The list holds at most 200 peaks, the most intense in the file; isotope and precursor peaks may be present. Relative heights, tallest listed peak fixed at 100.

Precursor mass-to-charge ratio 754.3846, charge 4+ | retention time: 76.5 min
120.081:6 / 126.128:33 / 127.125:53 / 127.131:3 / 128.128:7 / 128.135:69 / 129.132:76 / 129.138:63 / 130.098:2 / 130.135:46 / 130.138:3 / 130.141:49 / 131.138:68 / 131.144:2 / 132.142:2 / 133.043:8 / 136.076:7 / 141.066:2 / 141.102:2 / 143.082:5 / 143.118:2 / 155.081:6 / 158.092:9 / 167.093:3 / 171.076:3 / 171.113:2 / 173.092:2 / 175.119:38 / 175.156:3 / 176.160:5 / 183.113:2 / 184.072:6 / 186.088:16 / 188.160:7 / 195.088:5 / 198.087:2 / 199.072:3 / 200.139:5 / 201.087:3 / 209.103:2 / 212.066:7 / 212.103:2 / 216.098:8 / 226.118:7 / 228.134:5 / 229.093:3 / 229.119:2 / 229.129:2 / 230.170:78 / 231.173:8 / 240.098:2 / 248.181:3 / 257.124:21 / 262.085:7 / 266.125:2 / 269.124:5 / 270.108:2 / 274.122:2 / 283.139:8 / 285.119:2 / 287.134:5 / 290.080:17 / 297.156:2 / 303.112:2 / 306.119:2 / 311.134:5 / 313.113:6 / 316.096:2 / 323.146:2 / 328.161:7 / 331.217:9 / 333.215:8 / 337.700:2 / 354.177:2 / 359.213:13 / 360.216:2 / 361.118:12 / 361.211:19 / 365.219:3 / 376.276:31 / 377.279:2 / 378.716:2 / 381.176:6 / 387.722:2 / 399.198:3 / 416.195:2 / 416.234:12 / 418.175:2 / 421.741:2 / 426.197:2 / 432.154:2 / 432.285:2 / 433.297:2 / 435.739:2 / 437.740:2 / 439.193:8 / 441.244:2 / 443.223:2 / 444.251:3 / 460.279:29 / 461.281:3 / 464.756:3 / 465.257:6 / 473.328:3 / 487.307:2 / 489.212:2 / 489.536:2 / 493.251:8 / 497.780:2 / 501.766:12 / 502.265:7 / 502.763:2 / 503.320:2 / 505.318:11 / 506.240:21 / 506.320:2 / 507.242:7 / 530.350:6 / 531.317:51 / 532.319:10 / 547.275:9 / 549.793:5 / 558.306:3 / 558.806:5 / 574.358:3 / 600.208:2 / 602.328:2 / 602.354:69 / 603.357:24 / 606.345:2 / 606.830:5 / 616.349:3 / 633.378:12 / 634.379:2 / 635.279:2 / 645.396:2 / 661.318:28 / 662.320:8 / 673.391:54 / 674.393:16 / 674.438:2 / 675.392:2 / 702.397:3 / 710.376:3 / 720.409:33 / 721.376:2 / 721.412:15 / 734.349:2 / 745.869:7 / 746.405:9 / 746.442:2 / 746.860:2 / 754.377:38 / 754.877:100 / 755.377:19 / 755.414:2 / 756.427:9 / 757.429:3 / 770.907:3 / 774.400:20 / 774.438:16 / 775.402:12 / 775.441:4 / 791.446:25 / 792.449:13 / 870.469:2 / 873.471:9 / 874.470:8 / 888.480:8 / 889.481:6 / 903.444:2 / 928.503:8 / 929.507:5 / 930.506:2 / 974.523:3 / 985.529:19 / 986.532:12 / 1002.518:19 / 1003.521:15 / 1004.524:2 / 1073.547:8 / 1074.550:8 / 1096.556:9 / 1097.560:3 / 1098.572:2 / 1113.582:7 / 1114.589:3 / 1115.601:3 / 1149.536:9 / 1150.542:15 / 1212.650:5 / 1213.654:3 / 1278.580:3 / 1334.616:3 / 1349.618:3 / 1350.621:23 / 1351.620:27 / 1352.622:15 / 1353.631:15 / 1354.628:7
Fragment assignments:
126.128 → tag reporter
127.125 → tag reporter
127.131 → tag reporter
128.128 → tag reporter
128.135 → tag reporter
129.132 → tag reporter
129.138 → tag reporter
130.135 → tag reporter
130.138 → tag reporter
130.141 → tag reporter
131.138 → tag reporter
131.144 → tag reporter
132.142 → tag reporter M+1
133.043 → immonium C(cam)
143.082 → AA internal
143.118 → VA-CO internal
155.081 → AT-H2O internal
158.092 → AN-CO internal
167.093 → GH-CO internal
171.113 → VA internal
173.092 → AT internal
186.088 → AN internal
195.088 → GH internal
198.087 → TN-H2O internal
200.139 → NL-CO internal
201.087 → EA internal
209.103 → HA internal
216.098 → TN internal
228.134 → NL internal
229.093 → NN internal
230.170 → intact tag
231.173 → intact tag M+1
257.124 → AAN internal
262.085 → C(cam)E-CO internal
266.125 → GHA internal
269.124 → ATN-H2O internal
274.122 → LC(cam) internal
287.134 → ATN internal
290.080 → C(cam)E internal
323.146 → QGH internal
328.161 → AANA internal
333.215 → a1
361.118 → C(cam)EA internal
361.211 → b1
376.276 → y1
377.279 → y1 M+1
432.154 → C(cam)EAA internal
432.285 → a2
443.223 → TNNL internal
460.279 → b2
461.281 → b2 M+1
464.756 → y6^2
487.307 → y2-H2O
503.320 → a3
505.318 → y2
506.320 → y2 M+1
531.317 → b3
532.319 → b3 M+1
574.358 → a4
602.354 → b4
603.357 → b4 M+1
606.830 → y9^2
616.349 → y3-NH3
633.378 → y3
634.379 → y3 M+1
645.396 → a5
673.391 → b5
674.393 → b5 M+1
675.392 → b5 M+2
702.397 → y4-H2O
720.409 → y4
721.412 → y4 M+1
746.442 → a6
756.427 → b6-H2O
757.429 → b6-H2O M+1
774.438 → b6
775.441 → b6 M+1
791.446 → y5
792.449 → y5 M+1
870.469 → b7-H2O
888.480 → b7
889.481 → b7 M+1
928.503 → y6
929.507 → y6 M+1
930.506 → y6 M+2
974.523 → a8
985.529 → y7
986.532 → y7 M+1
1002.518 → b8
1003.521 → b8 M+1
1004.524 → b8 M+2
1096.556 → y8-NH3
1097.560 → y8-NH3 M+1
1098.572 → y8-NH3 M+2
1113.582 → y8
1114.589 → y8 M+1
1115.601 → b9
1212.650 → y9
1213.654 → y9 M+1
Peptide candidates: {"(tmt)-MVAAATNNLC(cam)EAANAAVQGHASQEK(tmt)": "confident"}
Modifications: a TMT 6/10/11-plex tag on the N-terminus, carbamidomethylation on C10 and a TMT 6/10/11-plex tag on K25; Molecular formula: C119[13C]8H210N36[15N]2O42S2; Calculated monoisotopic mass: 3013.5115 Da; Precursor error: -0.7 ppm; Protein: Talin-1 (Tln1, P26039); Position in protein: 2399-2423

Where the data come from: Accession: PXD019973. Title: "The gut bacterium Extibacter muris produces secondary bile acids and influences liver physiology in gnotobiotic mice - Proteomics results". The specimen is from Mus musculus. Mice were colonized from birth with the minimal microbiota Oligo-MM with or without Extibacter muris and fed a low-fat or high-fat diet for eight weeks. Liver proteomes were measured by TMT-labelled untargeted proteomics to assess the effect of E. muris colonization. Conditions of this sample: material: liver. Digest: trypsin. The mass spectrometer was Q Exactive HF.